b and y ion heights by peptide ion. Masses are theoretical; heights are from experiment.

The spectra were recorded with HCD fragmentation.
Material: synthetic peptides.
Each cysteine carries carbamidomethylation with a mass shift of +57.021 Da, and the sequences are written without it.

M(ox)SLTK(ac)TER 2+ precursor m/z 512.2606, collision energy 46
175.1190, 92 [y1]
235.0747, 35 [b2]
288.1610, 5 [y4 2+]
304.1616, 17 [y2]
348.1588, 13 [b3]
405.2092, 70 [y3]
575.3148, 53 [y4]
676.3624, 100 [y5]
789.4465, 36 [y6]
876.4785, 25 [y7]

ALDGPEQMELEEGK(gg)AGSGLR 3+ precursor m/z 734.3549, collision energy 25
175.1190, 5 [y1]
185.1284, 33 [b2]
288.2030, 1 [y2]
300.1554, 17 [b3]
345.2245, 3 [y3]
357.1768, 7 [b4]
401.7301, 4 [y7 2+]
430.2408, 10 [y8 2+]
432.2565, 3 [y4]
489.2780, 21 [y5]
494.7621, 6 [y9 2+]
559.2834, 6 [y10 2+]
560.3151, 25 [y6]
583.2722, 2 [b6]
615.8255, 9 [y11 2+]
680.3468, 8 [y12 2+]
711.3308, 6 [b7]
745.8670, 17 [y13 2+]
802.4530, 3 [y7]
809.8963, 10 [y14 2+]
821.3749, 2 [b14 2+]
842.3713, 2 [b8]
856.8934, 2 [b15 2+]
859.4744, 13 [y8]
874.4176, 4 [y15 2+]
922.9440, 40 [y16 2+]
951.4547, 53 [y17 2+]
971.4139, 5 [b9]
988.5170, 9 [y9]
1008.9682, 100 [y18 2+]
1084.4979, 2 [b10]
1117.5596, 7 [y10]
1213.5405, 2 [b11]
1230.6437, 4 [y11]
1342.5831, 2 [b12]
1359.6863, 3 [y12]
1490.7268, 2 [y13]

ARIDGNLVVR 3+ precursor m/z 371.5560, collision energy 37
175.1190, 68 [y1]
187.1315, 1 [y3 2+]
228.1455, 15 [b2]
274.1874, 100 [y2]
341.2296, 4 [b3]
373.2558, 63 [y3]
456.2565, 36 [b4]
486.3398, 13 [y4]
513.2780, 28 [b5]
627.3209, 59 [b6]
740.4050, 3 [b7]

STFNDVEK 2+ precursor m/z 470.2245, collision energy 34
147.1128, 20 [y1]
189.0870, 35 [b2]
276.1554, 32 [y2]
375.2238, 25 [y3]
376.1847, 4 [y6 2+]
426.7085, 1 [y7 2+]
490.2508, 25 [y4]
604.2937, 65 [y5]
751.3621, 100 [y6]
852.4098, 7 [y7]

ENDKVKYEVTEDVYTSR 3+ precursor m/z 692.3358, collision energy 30
175.1190, 8 [y1]
262.1510, 7 [y2]
363.1987, 29 [y3]
485.7274, 5 [y8 2+]
503.7456, 4 [b8 2+]
526.2620, 72 [y4]
535.2617, 10 [y9 2+]
553.2798, 7 [b9 2+]
603.8037, 7 [b10 2+]
625.3304, 48 [y5]
714.3781, 9 [b6]
725.8384, 5 [b12 2+]
740.3574, 81 [y6]
869.4000, 63 [y7]
877.4414, 10 [b7]
916.4573, 4 [y15 2+]
970.4476, 100 [y8]
1006.4840, 17 [b8]
1069.5160, 22 [y9]
1105.5524, 12 [b9]
1198.5586, 7 [y10]

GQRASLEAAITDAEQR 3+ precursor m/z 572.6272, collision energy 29
175.1190, 4 [y1]
303.1775, 10 [y2]
360.1696, 6 [y6 2+]
371.6957, 4 [b7 2+]
407.2143, 21 [b8 2+]
413.2256, 2 [b4]
416.7116, 3 [y7 2+]
432.2201, 6 [y3]
442.7329, 20 [b9 2+]
452.2302, 2 [y8 2+]
499.2749, 3 [b10 2+]
500.2576, 3 [b5]
503.2572, 28 [y4]
549.7988, 8 [b11 2+]
613.3416, 5 [b6]
618.2842, 40 [y5]
719.3318, 100 [y6]
742.3842, 17 [b7]
771.3813, 2 [b15 2+]
813.4213, 23 [b8]
832.4159, 28 [y7]
884.4584, 68 [b9]
903.4531, 9 [y8]
974.4902, 4 [y9]
997.5425, 8 [b10]

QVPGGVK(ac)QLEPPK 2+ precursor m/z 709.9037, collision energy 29
147.1128, 1 [y1]
228.1343, 10 [b2]
244.1656, 8 [y2]
341.2183, 33 [y3]
470.2609, 2 [y4]
583.3450, 1 [y5]
596.3402, 100 [y11 2+]
645.8745, 2 [y12 2+]
711.4036, 3 [y6]
881.5091, 5 [y7]
1037.5990, 2 [y9]
1094.6205, 5 [y10]
1191.6732, 46 [y11]

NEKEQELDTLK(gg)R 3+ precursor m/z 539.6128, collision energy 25
175.1190, 11 [y1]
244.0928, 8 [b2]
316.1979, 14 [y4 2+]
373.7114, 9 [y5 2+]
379.6694, 18 [b6 2+]
417.2568, 33 [y2]
430.2534, 11 [y6 2+]
436.2114, 8 [b7 2+]
493.7249, 15 [b8 2+]
530.3409, 31 [y3]
544.2487, 16 [b9 2+]
631.3886, 51 [y4]
687.3728, 34 [y10 2+]
746.4155, 100 [y5]
751.8941, 22 [y11 2+]
758.3315, 52 [b6]
859.4996, 14 [y6]
871.4156, 8 [b7]
986.4425, 10 [b8]

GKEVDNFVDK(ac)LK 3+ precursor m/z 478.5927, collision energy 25
147.1128, 3 [y1]
186.1237, 3 [b2]
260.1969, 4 [y2]
273.1683, 1 [y4 2+]
322.1559, 3 [b6 2+]
322.7025, 8 [y5 2+]
395.6901, 6 [b7 2+]
396.2367, 3 [y6 2+]
414.2347, 3 [b4]
430.3024, 7 [y3]
529.2617, 5 [b5]
545.3293, 100 [y4]
643.3046, 16 [b6]
644.3978, 60 [y5]
790.3730, 27 [b7]

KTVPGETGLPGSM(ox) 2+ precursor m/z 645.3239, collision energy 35
166.0532, 23 [y1]
230.1499, 2 [b2]
253.0853, 22 [y2]
310.1067, 8 [y3]
329.2183, 8 [b3]
407.1595, 100 [y4]
520.2436, 2 [y5]
612.3351, 2 [b6]
770.4043, 4 [b8]
883.4883, 17 [b9]
961.4295, 4 [y10]
1037.5626, 2 [b11]
1124.5946, 1 [b12]

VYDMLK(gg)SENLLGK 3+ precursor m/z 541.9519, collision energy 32
147.1128, 9 [y1]
159.1128, 1 [y3 2+]
204.1343, 53 [y2]
263.1390, 17 [b2]
317.2183, 28 [y3]
378.1660, 25 [b3]
430.3024, 10 [y4]
501.7826, 18 [y8 2+]
509.2065, 3 [b4]
544.3453, 15 [y5]
558.3246, 19 [y9 2+]
622.2905, 3 [b5]
623.8448, 11 [y10 2+]
673.3879, 16 [y6]
681.3583, 10 [y11 2+]
760.4199, 100 [y7]
762.8900, 8 [y12 2+]
1002.5579, 43 [y8]
1115.6418, 15 [y9]
1246.6824, 3 [y10]